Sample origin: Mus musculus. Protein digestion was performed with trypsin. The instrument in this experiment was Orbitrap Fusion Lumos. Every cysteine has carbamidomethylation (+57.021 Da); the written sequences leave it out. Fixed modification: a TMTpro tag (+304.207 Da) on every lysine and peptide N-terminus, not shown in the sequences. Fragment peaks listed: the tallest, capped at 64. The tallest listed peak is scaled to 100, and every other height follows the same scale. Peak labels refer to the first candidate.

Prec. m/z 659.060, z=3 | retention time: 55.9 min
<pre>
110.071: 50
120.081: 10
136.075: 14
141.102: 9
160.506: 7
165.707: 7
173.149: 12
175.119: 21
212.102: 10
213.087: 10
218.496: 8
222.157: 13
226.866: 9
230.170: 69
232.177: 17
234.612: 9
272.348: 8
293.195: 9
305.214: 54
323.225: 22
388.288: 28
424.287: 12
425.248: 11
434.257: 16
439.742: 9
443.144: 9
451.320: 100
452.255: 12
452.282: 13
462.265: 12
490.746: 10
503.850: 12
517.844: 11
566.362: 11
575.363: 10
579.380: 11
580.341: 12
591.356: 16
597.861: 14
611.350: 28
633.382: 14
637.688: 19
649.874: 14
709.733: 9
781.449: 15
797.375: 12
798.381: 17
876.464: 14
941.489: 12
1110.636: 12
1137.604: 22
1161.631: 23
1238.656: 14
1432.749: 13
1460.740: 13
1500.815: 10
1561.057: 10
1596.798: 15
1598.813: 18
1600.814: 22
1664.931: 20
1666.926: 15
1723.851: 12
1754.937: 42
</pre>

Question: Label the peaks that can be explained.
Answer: 451.32: y1, 611.35: y2, 781.45: y4, 941.49: y5, 1137.60: y7, 1238.66: y8, 517.84: b4²⁺, 597.86: b5²⁺, 633.38: b6²⁺, 305.21: tag ion

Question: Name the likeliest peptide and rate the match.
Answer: KTPVCAVCK (near certain)

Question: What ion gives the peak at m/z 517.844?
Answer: m/z 517.844 is b4²⁺: the first 4 residues (KTPV), charge 2+.

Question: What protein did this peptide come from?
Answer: Tensin-2 (Tns2, Q8CGB6), residues 42 to 50.

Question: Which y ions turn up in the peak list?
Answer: y1, y2, y4, y5, y7 and y8.